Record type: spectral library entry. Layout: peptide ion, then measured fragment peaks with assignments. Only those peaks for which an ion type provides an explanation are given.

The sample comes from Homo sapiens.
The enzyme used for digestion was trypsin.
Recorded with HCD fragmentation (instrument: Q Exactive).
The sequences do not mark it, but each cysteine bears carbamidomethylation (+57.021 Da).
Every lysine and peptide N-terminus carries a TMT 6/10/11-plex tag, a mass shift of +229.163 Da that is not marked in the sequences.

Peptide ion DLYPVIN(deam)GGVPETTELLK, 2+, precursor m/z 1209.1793
169.133	66	int PV-28
197.129	121	int PV
227.103	38	int PE
230.077	17	int N(deam)GG
230.170	291	tag ion
310.140	32	int PET-18
328.151	64	int PET
329.148	21	int N(deam)GGV
345.197	683	b1
376.276	474	y1
430.287	377	a2
458.281	887	b2
489.359	199	y2
558.241	28	int PETTE
593.351	382	a3
602.444	247	y3
621.345	999	b3
671.328	34	int PETTEL
718.397	211	b4
731.483	113	y4
789.473	132	a5
817.466	385	b5
832.534	92	y5
902.552	36	a6
930.551	174	b6
933.581	154	y6
1045.575	159	b7
1159.682	491	y8
1200.185	23	precursor-18^2+
1230.686	29	a10
1258.680	28	b10
1372.789	348	y11
1487.818	200	y12
1600.896	101	y13
1797.017	94	y15
How sure: firm

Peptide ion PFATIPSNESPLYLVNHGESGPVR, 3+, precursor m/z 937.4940
136.076	77	imm(Y)
157.097	38	int PS-28
175.119	92	y1
183.149	130	int IP-28
185.092	56	int PS
211.144	140	int IP
230.170	134	tag ion
244.093	46	int NE
249.159	44	int LY-28
252.109	35	int NH
277.155	37	int LY
281.124	68	int PSN-18
298.176	31	int IPS
299.135	88	int PSN
313.114	31	int SNE-18
331.125	36	int SNE
374.208	111	int PLY
419.711	46	y8^2+
428.178	145	int PSNE
428.261	47	y4
446.296	45	a2
474.292	86	b2
476.734	36	y9^2+
487.293	34	int PLYL
515.211	78	int PSNES
515.293	176	y5
517.334	40	a3
545.329	190	b3
618.384	52	a4
628.367	129	b4-18
644.338	31	y6
646.376	624	b4
701.358	262	y7
731.466	149	a5
741.450	244	b5-18
759.461	999	b5
769.408	63	y14^2+
838.416	183	y8
935.435	52	y9-17
943.545	62	b7
952.460	310	y9
1034.504	33	y10-17
1051.528	294	y10
1057.588	48	b8
1164.611	227	y11
1186.630	64	b9
1255.652	102	b10-18
1273.661	146	b10
1327.673	167	y12
1440.762	61	y13
1520.780	34	y14-17
1537.813	194	y14
1624.845	51	y15
How sure: firm

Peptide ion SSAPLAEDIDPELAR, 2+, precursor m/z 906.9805
158.092	11	y1-17
175.119	97	y1
199.108	15	int PE-28
227.103	62	int PE
229.129	11	y2-17
230.170	155	tag ion
282.181	10	int APL
289.208	14	a1
317.202	58	b1
340.187	16	int PEL
342.213	13	y3-17
359.241	58	y3
376.240	11	a2
404.234	158	b2
411.224	35	int PLAE
447.276	94	a3
457.261	15	b3-18
475.271	168	b3
526.255	28	int PLAED
567.320	14	y5-18
568.310	41	y5-17
572.325	16	b4
585.336	999	y5
657.414	14	a5
683.339	13	y6-17
685.408	69	b5
756.445	44	b6
813.451	41	y7
885.490	43	b7
1000.515	117	b8
1228.624	161	b10
1338.691	40	y12
How sure: firm

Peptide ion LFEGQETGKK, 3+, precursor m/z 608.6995
120.081	64	imm(F)
230.170	999	tag ion
315.259	190	a1
343.254	352	b1
376.276	260	y1
395.781	34	y3^2+
446.305	205	y4^2+
462.330	30	a2
490.323	121	b2
510.825	34	y5^2+
574.854	29	y6^2+
591.371	32	a3
603.363	171	y7^2+
619.365	189	b3
658.881	42	y8-18^2+
667.886	117	y8^2+
676.386	27	b4
741.422	239	y9^2+
776.452	36	a5
790.554	36	y3
804.447	87	b5
891.600	69	y4
905.491	29	a6
933.488	41	b6
1034.532	37	b7
1205.725	28	y7
How sure: firm

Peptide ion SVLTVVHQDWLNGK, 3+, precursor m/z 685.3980
159.092	90	imm(W)
230.170	999	tag ion
237.135	133	int VH
266.125	175	int HQ
317.202	114	b1
376.276	205	y1
381.152	189	int HQD
416.271	181	b2
433.297	441	y2
483.303	121	b7^2+
529.357	325	b3
530.314	100	y3-17
547.340	828	y3
604.845	330	b9^2+
612.391	321	b4-18
630.401	891	b4
660.425	421	y4
701.477	121	a5
711.460	339	b5-18
729.471	952	b5
800.547	121	a6
828.540	724	b6
846.506	291	y5
961.530	324	y6
1072.564	94	y7-17
1089.580	142	y7
1090.577	163	y7 isotope
How sure: firm